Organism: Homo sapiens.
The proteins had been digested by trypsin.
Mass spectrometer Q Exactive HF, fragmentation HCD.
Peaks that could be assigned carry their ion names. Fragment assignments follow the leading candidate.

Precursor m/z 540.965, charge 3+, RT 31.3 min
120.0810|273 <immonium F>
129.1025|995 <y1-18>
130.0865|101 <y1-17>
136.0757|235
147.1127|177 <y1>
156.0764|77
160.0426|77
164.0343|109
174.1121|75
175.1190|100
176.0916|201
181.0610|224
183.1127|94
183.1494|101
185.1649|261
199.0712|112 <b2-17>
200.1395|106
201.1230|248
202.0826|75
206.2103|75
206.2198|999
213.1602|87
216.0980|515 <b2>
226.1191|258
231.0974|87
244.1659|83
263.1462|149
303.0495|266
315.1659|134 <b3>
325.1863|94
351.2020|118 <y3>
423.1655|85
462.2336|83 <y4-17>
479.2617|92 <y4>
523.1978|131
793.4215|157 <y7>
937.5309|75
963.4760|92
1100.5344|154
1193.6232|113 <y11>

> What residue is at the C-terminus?
K, lysine.

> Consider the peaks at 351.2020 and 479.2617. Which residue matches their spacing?
Gap of 128.0597 observed, consistent with residue mass 128.0586 for glutamine (Q).

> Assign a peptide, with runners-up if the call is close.
SQVISNAKNTVQGFK (prob. 99%)

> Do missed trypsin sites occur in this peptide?
1 (after K8).